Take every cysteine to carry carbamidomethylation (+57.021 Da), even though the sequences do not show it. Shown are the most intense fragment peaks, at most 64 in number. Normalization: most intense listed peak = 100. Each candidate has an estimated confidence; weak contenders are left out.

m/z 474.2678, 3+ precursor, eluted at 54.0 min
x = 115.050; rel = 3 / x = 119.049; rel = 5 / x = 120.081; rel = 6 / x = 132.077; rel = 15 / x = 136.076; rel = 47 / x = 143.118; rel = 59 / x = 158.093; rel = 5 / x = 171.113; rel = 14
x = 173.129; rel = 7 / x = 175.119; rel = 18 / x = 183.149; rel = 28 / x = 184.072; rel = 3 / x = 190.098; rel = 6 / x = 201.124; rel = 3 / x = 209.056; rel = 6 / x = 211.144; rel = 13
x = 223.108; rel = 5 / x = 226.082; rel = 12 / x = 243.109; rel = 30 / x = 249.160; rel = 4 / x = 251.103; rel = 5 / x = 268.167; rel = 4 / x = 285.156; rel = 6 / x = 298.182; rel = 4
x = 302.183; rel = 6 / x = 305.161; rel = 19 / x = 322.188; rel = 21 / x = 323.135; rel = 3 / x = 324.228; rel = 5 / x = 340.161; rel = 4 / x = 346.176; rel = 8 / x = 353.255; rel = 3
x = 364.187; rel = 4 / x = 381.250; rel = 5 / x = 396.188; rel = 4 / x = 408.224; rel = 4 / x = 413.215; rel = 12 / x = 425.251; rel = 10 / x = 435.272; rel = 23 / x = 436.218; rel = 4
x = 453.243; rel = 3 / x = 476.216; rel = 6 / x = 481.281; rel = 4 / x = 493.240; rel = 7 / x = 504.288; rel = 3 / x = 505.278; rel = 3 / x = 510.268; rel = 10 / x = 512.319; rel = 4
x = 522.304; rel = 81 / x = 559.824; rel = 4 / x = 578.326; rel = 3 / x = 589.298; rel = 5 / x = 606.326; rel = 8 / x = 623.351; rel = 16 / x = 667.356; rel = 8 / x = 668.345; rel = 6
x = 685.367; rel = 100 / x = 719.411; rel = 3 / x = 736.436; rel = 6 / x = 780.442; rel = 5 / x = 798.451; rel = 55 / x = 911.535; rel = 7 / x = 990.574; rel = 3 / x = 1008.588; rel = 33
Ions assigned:
- y1 +R, 175.119
- y2 +F, 322.188
- y3 +I, 435.272
- y4 +S, 522.304
- y5 +Y, 685.367
- y6 +I, 798.451
- y7 +I, 911.535
- y8 +P, 1008.588
- b2 +GI, 171.113
- b3 +N, 285.156
- b4 +Q, 413.215
- b5 +P, 510.268
- b6 +I, 623.351
- b7 +I, 736.436
- y1-NH3, 158.093
- y2-NH3, 305.161
- y4-H2O, 504.288
- y4-NH3, 505.278
- y5-H2O, 667.356
- y5-NH3, 668.345
- y6-H2O, 780.442
- y8-H2O, 990.574
- y9-H2O 2+, 559.824
- b4-NH3, 396.188
- b5-NH3, 493.240
- b6-NH3, 606.326
- b7-NH3, 719.411
- a2, 143.118
- internal SI-CO, 173.129
- internal PI-CO, 183.149
- internal SI, 201.124
- internal PI, 211.144
- internal YS-CO, 223.108
- internal NQ, 243.109
- internal YS, 251.103
- internal PII, 324.228
- internal NQP, 340.161
- internal IYS-H2O, 346.176
- internal IYS, 364.187
- internal INQP, 453.243
- Imm-F, 120.081
- Imm-Y, 136.076
ID: GINQPIIYSIFR
Confidence: 90%
PTMs: none | Formula: C67H105N17O17 | Theoretical neutral mass: 1419.7874 Da | Precursor mass error: -4.1 ppm | Share of listed intensity explained: 85% | Bond coverage: 10 of 11 | From protein: Cadherin-related family member 5 (CDHR5, Q9HBB8) | Precursor neutral mass: 1419.782 Da | Order not shown by the fragments: G1-I2

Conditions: Source organism: Homo sapiens. Peptides were generated by digestion with trypsin. The peptide ions were fragmented by HCD.